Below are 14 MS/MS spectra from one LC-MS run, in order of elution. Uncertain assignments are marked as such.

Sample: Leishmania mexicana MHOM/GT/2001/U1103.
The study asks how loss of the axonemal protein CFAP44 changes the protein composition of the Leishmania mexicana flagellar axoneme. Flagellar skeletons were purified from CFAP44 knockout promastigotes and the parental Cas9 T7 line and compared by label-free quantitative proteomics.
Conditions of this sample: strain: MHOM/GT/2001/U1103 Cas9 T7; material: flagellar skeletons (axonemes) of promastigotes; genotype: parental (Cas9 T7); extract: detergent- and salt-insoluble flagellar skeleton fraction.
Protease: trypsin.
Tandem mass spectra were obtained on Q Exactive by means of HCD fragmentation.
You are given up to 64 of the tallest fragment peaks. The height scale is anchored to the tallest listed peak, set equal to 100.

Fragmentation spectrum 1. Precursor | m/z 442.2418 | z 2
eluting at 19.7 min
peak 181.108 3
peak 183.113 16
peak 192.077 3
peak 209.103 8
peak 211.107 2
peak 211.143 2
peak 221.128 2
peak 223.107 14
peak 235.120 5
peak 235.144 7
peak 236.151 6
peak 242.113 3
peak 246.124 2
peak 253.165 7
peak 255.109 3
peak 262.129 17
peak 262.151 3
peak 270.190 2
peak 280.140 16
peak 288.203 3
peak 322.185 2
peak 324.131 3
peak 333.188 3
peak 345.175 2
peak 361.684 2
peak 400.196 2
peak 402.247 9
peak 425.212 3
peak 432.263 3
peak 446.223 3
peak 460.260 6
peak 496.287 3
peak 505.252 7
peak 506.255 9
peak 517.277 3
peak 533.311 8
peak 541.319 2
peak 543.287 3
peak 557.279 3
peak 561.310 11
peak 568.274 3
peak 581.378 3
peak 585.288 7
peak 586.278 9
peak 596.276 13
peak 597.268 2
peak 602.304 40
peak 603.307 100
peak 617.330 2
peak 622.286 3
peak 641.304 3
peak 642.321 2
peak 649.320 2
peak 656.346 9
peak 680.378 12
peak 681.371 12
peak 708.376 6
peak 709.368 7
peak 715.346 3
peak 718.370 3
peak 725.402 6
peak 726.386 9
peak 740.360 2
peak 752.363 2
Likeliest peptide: AHATAVASR, probability 75%; something else, probability 25%
Peak annotations:
| m/z | ion |
|---|---|
| 181.108 | a_2 |
| 209.103 | b_2 |
| 262.129 | b_3-H2O |
| 262.151 | y_2 |
| 280.140 | b_3 |
| 333.188 | y_3 |
| 681.371 | a_8 |
| 709.368 | b_8 |

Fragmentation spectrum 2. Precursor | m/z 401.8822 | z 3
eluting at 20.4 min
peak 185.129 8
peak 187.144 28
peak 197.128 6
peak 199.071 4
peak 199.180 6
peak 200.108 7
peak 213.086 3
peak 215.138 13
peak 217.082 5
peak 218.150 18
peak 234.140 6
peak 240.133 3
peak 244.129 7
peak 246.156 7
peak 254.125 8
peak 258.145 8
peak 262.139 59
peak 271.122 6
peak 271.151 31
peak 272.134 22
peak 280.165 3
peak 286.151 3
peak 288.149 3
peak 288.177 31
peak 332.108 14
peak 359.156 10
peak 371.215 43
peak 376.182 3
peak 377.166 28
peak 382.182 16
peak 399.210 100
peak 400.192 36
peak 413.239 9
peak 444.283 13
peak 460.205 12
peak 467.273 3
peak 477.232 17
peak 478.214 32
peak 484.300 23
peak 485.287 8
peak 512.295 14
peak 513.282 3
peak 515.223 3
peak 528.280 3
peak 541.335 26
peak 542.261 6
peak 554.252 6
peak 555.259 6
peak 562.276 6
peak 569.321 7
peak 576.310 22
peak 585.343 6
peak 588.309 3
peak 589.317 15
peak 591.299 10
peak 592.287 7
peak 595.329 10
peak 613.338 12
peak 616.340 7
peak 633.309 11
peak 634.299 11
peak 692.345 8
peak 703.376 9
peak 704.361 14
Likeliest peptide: no reliable match

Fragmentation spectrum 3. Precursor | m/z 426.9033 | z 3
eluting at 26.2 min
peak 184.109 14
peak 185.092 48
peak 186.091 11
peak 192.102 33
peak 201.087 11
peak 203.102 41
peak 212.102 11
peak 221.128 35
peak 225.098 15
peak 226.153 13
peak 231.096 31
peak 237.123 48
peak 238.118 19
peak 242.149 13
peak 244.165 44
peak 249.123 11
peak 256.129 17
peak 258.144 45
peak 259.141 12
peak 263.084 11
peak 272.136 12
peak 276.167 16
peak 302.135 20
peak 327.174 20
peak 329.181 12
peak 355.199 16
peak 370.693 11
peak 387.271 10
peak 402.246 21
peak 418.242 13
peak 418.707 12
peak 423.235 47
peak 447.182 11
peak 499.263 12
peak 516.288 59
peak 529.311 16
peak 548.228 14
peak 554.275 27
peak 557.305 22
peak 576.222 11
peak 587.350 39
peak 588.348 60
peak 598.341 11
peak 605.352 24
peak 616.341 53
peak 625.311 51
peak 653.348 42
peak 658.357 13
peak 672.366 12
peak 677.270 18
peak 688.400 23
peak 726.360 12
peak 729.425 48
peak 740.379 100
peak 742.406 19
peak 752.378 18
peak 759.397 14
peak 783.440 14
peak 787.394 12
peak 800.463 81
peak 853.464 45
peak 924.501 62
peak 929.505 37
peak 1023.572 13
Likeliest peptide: PSAVALSHNLNR, probability 90%
Peak annotations:
| m/z | ion |
|---|---|
| 185.092 | b_2 |
| 238.118 | b_3-H2O |
| 242.149 | int AVA |
| 256.129 | b_3 |
| 258.144 | int SAV |
| 272.136 | y_2-NH3 |
| 327.174 | y_5²⁺ |
| 329.181 | int SAVA |
| 355.199 | b_4 |
| 370.693 | y_6²⁺ |
| 402.246 | y_3 |
| 499.263 | y_4-NH3 |
| 516.288 | y_4 |
| 653.348 | y_5 |
| 740.379 | y_6 |
| 853.464 | y_7 |
| 924.501 | y_8 |
| 1023.572 | y_9 |
Probable co-eluting peptide: FTTEALSREPK (3+, m/z 426.89): y_2 244.165, b_2 249.123, y_4 529.311, y_5 616.341, y_6 729.425, y_7 800.463, y_8 929.505

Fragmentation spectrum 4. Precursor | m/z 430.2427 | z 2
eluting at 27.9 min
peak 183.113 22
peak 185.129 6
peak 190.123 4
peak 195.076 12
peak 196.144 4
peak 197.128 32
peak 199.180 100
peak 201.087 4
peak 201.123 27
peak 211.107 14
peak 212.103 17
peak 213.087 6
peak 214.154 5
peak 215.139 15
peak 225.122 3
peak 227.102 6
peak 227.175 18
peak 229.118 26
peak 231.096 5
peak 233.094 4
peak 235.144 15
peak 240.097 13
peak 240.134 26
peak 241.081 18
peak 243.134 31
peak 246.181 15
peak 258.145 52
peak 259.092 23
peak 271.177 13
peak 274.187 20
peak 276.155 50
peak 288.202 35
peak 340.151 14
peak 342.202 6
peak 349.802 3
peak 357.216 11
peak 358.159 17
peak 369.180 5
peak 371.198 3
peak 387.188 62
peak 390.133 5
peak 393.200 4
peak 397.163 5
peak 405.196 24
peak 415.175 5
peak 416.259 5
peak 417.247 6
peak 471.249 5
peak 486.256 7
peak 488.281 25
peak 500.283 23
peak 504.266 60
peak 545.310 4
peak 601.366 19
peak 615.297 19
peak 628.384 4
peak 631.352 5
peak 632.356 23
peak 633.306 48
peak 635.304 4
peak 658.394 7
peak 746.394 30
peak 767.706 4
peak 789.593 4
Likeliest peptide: LLEVEEK, probability 85%; something else, probability 15%
Peak annotations:
| m/z | ion |
|---|---|
| 199.180 | a_2 |
| 201.123 | int EV-CO |
| 211.107 | int EV-H2O |
| 215.139 | int LE-CO |
| 225.122 | int LE-H2O |
| 227.175 | b_2 |
| 229.118 | int EV |
| 231.096 | int EE-CO |
| 241.081 | int EE-H2O |
| 243.134 | int LE |
| 258.145 | y_2-H2O |
| 259.092 | int EE |
| 276.155 | y_2 |
| 340.151 | int EVE-H2O |
| 342.202 | int LEV |
| 358.159 | int EVE |
| 387.188 | y_3-H2O |
| 405.196 | y_3 |
| 486.256 | y_4-H2O |
| 504.266 | y_4 |
| 615.297 | y_5-H2O |
| 633.306 | y_5 |
| 746.394 | y_6 |

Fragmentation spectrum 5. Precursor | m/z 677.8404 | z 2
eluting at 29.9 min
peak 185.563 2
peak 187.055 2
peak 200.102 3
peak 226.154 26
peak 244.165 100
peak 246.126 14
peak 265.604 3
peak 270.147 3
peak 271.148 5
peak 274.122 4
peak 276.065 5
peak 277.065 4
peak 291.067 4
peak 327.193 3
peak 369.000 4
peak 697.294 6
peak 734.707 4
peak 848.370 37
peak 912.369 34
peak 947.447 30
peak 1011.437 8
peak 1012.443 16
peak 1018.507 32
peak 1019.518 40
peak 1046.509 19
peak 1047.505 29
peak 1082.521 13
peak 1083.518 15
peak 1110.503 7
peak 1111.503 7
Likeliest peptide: no confident match

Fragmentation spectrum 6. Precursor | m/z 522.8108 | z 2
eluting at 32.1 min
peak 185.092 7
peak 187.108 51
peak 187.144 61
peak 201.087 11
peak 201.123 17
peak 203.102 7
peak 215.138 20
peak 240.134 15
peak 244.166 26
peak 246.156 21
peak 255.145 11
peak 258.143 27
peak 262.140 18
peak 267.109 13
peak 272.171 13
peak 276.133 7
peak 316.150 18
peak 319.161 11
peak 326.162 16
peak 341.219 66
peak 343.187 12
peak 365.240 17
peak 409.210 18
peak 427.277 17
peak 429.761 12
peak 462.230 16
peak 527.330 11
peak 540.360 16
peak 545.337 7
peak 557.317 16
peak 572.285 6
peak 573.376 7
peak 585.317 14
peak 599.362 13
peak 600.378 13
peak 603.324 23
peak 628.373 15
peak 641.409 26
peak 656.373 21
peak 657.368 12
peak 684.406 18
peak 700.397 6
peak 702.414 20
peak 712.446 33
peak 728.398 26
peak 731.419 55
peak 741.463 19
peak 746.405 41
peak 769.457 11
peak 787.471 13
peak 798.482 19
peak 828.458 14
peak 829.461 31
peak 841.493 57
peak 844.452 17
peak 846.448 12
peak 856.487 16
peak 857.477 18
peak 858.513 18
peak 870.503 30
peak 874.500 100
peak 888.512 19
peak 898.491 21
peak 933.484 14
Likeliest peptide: AVSLRELEK, probability 80%; something else, probability 20%
Peak annotations:
| m/z | ion |
|---|---|
| 240.134 | b_3-H2O |
| 258.143 | b_3 |
| 527.330 | b_5 |
| 656.373 | b_6 |
| 741.463 | a_7 |
| 769.457 | b_7 |
| 787.471 | y_6 |
| 856.487 | y_7-H2O |
| 857.477 | y_7-NH3 |
| 870.503 | a_8 |
| 874.500 | y_7 |
| 898.491 | b_8 |

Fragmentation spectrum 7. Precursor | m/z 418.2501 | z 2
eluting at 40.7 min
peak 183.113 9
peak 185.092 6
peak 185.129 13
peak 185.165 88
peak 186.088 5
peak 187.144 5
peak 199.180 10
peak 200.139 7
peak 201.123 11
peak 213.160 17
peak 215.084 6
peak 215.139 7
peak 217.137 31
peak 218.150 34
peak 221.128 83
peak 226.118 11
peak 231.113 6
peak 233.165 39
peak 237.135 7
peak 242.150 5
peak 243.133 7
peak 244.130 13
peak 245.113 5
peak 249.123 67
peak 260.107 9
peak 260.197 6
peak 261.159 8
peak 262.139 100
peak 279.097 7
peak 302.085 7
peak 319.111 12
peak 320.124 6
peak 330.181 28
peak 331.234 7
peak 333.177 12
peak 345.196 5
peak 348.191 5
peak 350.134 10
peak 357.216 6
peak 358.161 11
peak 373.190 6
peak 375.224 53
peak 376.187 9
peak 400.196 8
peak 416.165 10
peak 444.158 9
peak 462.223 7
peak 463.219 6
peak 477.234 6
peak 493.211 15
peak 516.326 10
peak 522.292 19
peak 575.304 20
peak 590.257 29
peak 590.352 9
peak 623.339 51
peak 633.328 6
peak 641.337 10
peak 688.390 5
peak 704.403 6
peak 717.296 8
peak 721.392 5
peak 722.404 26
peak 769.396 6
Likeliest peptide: IVTFIDK, probability 45%; LVTFLDK, probability 45%
Peak annotations for the first candidate:
| m/z | ion |
|---|---|
| 185.165 | a_2 |
| 213.160 | b_2 |
| 244.130 | y_2-H2O |
| 245.113 | y_2-NH3 |
| 262.139 | y_2 |
| 330.181 | int VTF-H2O |
| 348.191 | int VTF |
| 357.216 | y_3-H2O |
| 375.224 | y_3 |
| 376.187 | int FID |
| 477.234 | int TFID |
| 522.292 | y_4 |
| 623.339 | y_5 |
| 704.403 | y_6-H2O |
| 722.404 | y_6 |

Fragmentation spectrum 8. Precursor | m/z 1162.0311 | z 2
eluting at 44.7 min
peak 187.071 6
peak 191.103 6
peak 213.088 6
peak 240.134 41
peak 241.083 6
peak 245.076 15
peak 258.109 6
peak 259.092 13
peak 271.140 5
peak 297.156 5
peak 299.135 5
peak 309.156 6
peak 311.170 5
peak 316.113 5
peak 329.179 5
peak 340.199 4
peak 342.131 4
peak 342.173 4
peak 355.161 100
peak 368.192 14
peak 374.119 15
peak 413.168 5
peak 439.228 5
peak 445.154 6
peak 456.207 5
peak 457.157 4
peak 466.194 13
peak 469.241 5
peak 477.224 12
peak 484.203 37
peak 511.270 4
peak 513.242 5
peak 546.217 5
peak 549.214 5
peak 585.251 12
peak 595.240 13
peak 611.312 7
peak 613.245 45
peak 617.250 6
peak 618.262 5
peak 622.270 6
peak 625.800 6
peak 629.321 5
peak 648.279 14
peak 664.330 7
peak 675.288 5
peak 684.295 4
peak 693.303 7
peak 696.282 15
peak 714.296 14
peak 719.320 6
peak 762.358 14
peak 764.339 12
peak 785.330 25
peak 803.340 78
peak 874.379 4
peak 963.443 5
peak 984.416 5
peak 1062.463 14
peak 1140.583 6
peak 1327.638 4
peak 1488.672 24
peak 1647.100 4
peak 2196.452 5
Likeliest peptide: FGC(+57.02)TGVAASQTVAAAGAPAADEETA, probability 90%
Peak annotations:
| m/z | ion |
|---|---|
| 191.103 | y_2 |
| 240.134 | int APA |
| 258.109 | int AAD |
| 271.140 | int AAAG |
| 297.156 | int AGAP |
| 311.170 | int APAA |
| 316.113 | int ADE |
| 329.179 | int QTV |
| 355.161 | int PAAD |
| 374.119 | int DEE |
| 445.154 | int ADEE |
| 484.203 | int PAADE |
| 613.245 | int PAADEE |
| 622.270 | b_6 |
| 675.288 | b_7-H2O |
| 693.303 | b_7 |
| 764.339 | b_8 |
| 785.330 | y_8-H2O |
| 803.340 | y_8 |
| 874.379 | y_9 |
| 1062.463 | b_11-H2O |

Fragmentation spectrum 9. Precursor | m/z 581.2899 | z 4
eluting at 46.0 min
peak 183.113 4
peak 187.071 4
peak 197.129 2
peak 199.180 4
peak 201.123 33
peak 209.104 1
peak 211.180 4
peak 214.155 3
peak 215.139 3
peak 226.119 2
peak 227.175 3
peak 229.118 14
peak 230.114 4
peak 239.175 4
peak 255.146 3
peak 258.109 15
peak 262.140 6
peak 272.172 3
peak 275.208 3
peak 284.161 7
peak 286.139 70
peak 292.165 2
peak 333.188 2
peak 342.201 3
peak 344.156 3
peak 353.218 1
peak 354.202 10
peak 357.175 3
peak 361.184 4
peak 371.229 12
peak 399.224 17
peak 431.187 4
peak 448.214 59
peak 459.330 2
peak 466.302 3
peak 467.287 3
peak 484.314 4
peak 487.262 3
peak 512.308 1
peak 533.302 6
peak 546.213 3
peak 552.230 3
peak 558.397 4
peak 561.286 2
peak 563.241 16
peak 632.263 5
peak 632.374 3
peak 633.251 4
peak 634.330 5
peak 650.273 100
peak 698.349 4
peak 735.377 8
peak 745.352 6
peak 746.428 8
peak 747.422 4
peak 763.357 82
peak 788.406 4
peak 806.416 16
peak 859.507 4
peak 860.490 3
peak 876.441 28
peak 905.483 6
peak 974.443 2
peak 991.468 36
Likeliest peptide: none found
Some peaks fit a peptide that may have been co-isolated: GLDLLSDSGER (2+, m/z 581.29): b_3 286.139, y_3 361.184, b_4 399.224, y_4 448.214, b_5 512.308, y_5 563.241, y_6 650.273, y_7 763.357, y_8 876.441, y_9 991.468

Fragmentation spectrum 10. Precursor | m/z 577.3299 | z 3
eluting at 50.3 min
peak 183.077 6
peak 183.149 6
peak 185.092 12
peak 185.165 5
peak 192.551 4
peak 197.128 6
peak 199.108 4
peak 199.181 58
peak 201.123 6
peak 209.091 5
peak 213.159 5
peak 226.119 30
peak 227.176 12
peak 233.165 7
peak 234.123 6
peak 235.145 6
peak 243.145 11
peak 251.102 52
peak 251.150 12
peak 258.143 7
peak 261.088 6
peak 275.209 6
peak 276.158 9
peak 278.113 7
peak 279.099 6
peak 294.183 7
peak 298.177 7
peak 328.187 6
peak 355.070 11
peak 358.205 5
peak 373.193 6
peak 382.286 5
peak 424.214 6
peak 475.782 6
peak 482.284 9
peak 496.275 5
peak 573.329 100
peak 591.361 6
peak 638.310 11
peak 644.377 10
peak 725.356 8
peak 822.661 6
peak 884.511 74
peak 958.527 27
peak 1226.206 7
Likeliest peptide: ILVDYNKPTLPSLEK, probability 75%; something else, probability 25%
Peak annotations:
| m/z | ion |
|---|---|
| 185.092 | int PS |
| 185.165 | int LV-CO |
| 199.108 | int PT |
| 199.181 | a_2 |
| 201.123 | int SL |
| 213.159 | int LV |
| 227.176 | b_2 |
| 243.145 | int NK |
| 251.102 | int DY-CO |
| 258.143 | y_2-H2O |
| 276.158 | y_2 |
| 278.113 | int YN |
| 279.099 | int DY |
| 298.177 | int LPS |
| 328.187 | int LVD |
| 496.275 | int PTLPS |
| 573.329 | y_5 |
| 884.511 | y_8 |

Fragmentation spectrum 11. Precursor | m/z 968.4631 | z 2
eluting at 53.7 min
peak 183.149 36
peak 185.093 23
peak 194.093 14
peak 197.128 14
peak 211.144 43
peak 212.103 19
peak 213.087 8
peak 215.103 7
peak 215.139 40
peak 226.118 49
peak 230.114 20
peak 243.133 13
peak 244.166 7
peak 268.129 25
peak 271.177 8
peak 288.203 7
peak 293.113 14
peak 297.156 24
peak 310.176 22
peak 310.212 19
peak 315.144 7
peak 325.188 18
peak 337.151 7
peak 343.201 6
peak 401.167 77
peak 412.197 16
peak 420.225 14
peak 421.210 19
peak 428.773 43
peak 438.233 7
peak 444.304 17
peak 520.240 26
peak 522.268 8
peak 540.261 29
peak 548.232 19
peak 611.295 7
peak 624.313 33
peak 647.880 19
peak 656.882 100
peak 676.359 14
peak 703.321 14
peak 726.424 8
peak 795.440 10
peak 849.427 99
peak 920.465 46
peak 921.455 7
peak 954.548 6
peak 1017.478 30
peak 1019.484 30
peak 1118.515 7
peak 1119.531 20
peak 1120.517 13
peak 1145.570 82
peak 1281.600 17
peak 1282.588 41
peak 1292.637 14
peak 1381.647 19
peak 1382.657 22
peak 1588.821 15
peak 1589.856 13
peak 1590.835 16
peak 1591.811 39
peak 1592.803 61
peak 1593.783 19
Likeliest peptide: no confident match

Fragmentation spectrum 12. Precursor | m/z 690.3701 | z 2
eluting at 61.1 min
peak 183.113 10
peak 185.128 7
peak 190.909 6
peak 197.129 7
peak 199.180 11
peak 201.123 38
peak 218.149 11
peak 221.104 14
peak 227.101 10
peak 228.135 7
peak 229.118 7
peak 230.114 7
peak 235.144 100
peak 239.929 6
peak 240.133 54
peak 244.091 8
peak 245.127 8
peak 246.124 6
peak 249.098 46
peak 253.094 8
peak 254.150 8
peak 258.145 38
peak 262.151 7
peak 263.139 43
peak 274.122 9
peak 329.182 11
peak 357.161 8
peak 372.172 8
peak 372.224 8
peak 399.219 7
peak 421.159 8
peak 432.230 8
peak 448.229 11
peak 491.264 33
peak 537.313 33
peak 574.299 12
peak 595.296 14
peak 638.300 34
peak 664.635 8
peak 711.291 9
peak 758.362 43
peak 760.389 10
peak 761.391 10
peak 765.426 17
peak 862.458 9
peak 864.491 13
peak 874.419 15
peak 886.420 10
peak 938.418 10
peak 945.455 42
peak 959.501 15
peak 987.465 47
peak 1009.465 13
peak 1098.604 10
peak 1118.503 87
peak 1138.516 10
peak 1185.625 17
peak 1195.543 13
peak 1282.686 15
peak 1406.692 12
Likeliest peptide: no reliable match
Some peaks fit a peptide that may have been co-isolated: YVMTQYFWSR (2+, m/z 690.82): y_2 262.151, b_2 263.139, y_3 448.229, y_4 595.296, y_5 758.362, y_6 886.420, y_7 987.465, y_8 1118.503

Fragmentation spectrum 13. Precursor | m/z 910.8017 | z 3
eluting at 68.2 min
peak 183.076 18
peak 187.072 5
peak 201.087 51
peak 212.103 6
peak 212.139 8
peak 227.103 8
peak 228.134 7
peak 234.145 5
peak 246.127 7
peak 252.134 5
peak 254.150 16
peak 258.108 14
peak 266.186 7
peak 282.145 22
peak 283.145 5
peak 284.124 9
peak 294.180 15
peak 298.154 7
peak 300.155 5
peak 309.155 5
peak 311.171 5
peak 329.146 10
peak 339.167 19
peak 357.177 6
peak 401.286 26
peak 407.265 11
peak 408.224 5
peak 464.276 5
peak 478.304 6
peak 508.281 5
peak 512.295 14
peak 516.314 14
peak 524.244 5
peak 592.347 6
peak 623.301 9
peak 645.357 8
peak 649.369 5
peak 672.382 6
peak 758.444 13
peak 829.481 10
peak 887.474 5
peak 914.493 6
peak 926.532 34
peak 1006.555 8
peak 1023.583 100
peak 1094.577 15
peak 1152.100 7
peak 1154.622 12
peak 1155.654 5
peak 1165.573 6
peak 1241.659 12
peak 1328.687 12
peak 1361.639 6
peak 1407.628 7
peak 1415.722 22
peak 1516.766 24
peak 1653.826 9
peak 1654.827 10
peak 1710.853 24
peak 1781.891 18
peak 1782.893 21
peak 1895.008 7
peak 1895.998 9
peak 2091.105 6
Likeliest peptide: no reliable match

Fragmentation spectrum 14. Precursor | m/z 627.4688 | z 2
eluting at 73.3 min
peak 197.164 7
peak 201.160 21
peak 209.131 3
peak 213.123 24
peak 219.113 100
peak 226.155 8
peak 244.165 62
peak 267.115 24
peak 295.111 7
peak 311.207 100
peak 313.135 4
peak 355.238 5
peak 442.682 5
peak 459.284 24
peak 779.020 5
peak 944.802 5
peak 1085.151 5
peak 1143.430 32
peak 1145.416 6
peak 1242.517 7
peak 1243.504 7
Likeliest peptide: not identified